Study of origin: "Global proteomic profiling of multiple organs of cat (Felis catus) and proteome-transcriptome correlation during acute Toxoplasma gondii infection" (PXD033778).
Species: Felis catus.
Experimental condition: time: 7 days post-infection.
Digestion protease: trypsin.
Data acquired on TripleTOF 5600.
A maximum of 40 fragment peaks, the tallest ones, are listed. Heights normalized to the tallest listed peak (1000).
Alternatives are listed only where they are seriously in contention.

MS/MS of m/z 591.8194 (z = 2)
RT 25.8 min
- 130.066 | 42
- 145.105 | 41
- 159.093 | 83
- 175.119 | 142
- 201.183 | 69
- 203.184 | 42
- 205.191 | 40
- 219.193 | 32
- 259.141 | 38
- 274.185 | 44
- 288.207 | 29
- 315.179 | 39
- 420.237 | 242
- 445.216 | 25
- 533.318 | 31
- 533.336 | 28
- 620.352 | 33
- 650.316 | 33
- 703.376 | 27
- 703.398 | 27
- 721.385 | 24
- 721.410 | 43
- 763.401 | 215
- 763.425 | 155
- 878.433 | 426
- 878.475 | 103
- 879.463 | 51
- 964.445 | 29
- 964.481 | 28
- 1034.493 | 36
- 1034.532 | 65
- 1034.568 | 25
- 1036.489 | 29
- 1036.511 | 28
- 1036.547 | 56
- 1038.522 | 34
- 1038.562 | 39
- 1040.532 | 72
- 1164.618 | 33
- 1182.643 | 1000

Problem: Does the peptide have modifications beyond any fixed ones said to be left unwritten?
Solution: Yes, list an iTRAQ 8-plex tag on the N-terminus.

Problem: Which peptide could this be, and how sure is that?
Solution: (itraq8)-DLSTWTR
Certainty: 0.99

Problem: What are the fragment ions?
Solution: 159.093 immonium W, 175.119 y1, 259.141 y2-NH3, 420.237 b1, 445.216 y3-NH3, 533.318 b2, 620.352 b3, 650.316 y5, 703.398 b4-H2O, 721.410 b4, 763.401 y6

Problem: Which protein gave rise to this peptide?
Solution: Syntrophin beta 2 (SNTB2, A0ABI7WBV6), residues 424 to 430.

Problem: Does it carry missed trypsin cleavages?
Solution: No site was missed.

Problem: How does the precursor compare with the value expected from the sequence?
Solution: m/z (calc) = 591.8246; error = -8.9 ppm.